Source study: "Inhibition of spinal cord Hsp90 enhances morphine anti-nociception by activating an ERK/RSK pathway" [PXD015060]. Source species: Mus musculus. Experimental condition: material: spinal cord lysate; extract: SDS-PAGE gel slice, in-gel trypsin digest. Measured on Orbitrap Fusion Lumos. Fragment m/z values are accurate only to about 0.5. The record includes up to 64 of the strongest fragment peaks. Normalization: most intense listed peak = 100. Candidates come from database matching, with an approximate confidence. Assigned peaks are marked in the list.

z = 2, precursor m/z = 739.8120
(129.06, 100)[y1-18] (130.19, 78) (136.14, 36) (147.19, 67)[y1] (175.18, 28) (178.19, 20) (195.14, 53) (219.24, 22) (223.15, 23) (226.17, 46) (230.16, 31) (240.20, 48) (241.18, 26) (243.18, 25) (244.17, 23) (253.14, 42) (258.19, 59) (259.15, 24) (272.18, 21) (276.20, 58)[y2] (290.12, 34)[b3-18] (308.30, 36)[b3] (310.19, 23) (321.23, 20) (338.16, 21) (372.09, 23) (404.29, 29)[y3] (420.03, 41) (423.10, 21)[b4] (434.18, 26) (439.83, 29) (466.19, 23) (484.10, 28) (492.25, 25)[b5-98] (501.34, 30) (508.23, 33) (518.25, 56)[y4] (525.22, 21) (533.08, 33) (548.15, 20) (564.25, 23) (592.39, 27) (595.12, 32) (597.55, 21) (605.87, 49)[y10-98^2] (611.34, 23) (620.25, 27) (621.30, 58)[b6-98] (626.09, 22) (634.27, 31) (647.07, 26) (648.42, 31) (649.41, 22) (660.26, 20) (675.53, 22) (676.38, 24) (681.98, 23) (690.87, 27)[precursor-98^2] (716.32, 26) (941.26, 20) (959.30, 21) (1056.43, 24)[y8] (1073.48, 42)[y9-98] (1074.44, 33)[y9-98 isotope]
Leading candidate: IGHDS(ph)ELENQEK
Probability correct: 99%
Modifications: phosphorylation on S5
Elemental formula: C57H92N17O27P
Backbone bonds with an ion: 6 of 11
Residues whose order the peaks leave open: I1-H3, S5-E8